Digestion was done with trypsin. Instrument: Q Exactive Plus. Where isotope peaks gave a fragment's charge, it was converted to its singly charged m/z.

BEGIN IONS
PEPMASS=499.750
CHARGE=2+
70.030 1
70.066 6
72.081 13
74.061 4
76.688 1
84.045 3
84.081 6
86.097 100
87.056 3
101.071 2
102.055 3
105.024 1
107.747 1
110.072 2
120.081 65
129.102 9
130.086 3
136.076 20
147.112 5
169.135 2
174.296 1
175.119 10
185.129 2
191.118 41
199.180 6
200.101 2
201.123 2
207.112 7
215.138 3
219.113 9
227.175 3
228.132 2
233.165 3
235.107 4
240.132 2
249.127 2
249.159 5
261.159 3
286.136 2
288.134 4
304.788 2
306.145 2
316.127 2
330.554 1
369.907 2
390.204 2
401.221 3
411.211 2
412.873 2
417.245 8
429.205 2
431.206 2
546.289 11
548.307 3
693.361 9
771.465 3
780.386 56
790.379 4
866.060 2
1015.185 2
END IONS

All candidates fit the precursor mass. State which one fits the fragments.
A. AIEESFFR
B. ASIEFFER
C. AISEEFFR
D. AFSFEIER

Choose D, AFSFEIER. Series b and y, matched ions: 2 for A, 1 for B, 2 for C and 7 for D.

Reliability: 99%
Annotated peaks:
immonium L/I	86.097
immonium F	120.081
y6+	780.386
a2+	191.118
y4+	546.289
y1+	175.119
y5+	693.361
b2+	219.113
y3+	417.245
internal-FS-CO	207.112
b3-H2O+	288.134
internal-FS	235.107
immonium E-H2O	84.045
immonium E	102.055
b3+	306.145
internal-FEI	390.204